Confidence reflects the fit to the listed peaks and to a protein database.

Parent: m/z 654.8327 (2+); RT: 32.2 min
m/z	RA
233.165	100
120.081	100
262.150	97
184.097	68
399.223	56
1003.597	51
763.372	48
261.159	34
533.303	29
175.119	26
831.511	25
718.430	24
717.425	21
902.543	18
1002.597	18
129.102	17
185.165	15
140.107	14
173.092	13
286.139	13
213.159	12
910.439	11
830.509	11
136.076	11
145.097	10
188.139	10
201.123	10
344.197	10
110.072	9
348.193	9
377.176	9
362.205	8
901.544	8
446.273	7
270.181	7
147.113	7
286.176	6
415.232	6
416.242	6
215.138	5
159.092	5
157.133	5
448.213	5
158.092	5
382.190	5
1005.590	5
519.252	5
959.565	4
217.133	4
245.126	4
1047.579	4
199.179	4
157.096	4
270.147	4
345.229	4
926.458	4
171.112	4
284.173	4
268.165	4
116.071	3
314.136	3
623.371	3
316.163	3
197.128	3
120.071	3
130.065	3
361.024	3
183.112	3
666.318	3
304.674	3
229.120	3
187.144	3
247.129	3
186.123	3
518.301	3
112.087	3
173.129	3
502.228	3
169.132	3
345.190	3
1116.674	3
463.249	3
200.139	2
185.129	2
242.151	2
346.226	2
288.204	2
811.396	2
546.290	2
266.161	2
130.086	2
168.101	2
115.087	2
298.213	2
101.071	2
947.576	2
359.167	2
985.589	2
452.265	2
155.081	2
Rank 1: K[Succinyl]GLFPENFTR
Confidence: 90%
Competing matches: nothing close
PTMs: succinylation on K1; Error: -0.1 ppm; Intensity explained: 25%; Bond coverage: 5 of 9; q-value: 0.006; Precursor neutral mass: 1307.651 Da; Cleavage: one end was not made by the enzyme; Order taken from the database: K1-G2, E6-T9
Marked peaks:
  112.087 imm(R-NH3)
  120.081 imm(F)
  158.092 y(1)-NH3
  175.119 y(1)
  201.123 a(1)
  286.139 b(2)
  382.190 y(6)^2
  399.223 b(3)
  415.232 GLFP internal
  546.290 b(4)
  666.318 y(5)
  763.372 y(6)
  910.439 y(7)

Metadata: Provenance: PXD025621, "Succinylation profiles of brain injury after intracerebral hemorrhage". The sample material stems from Mus musculus. Conditions of this sample: strain: C57BL/6; material: brain tissue; treatment: sham (saline injection); time: 3 days after surgery; extract: succinyllysine-enriched peptides. Enzyme: trypsin. The instrument in this experiment was Q Exactive HF; ions were fragmented by HCD.